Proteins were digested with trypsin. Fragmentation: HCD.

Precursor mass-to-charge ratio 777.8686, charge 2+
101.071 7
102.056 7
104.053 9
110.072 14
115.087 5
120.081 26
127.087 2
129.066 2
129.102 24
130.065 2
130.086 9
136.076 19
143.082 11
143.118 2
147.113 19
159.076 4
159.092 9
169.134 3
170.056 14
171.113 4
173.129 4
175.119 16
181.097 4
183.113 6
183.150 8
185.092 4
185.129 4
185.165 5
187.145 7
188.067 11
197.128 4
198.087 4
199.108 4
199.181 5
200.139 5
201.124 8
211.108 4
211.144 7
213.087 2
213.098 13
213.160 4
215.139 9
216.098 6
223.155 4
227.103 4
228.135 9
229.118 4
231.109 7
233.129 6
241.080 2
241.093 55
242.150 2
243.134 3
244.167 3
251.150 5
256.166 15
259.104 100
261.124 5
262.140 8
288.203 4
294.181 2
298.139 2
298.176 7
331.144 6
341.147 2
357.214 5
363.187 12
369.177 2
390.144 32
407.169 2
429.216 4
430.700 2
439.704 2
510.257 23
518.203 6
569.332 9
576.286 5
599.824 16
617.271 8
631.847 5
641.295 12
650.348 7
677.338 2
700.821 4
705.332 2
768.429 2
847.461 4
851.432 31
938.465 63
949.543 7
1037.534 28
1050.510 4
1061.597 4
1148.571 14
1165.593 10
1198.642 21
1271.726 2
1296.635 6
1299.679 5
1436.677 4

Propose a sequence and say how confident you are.
* (+43.01)-GSAMQVSPLMFTDK, high

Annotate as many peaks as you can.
{"imm(Q)": 101.07, "imm(M)": 104.05, "imm(F)": 120.08, "y1-H2O": 129.10, "y1-NH3": 130.09, "y1": 147.11, "SA internal": 159.08, "b2-H2O": 170.06, "PL-CO internal": 183.15, "SP internal": 185.09, "b2": 188.07, "QV-CO internal": 200.14, "PL internal": 211.14, "QV internal": 228.14, "a3": 231.11, "b3-H2O": 241.09, "b3": 259.10, "y2": 262.14, "SPL internal": 298.18, "AMQ internal": 331.14, "y3": 363.19, "b4": 390.14, "SPLM internal": 429.22, "y4": 510.26, "b5": 518.20, "b6": 617.27, "y5": 641.30, "PLMFTD internal": 705.33, "y7": 851.43, "y8": 938.47, "y9": 1037.53, "y10-NH3": 1148.57, "y10": 1165.59, "y11": 1296.64}

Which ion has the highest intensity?
m/z 259.104 represents b3, namely the first 3 residues (GSA), charge 1+.

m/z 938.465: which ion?
m/z 938.465, ion y8, the last 8 residues (SPLMFTDK), charge 1+.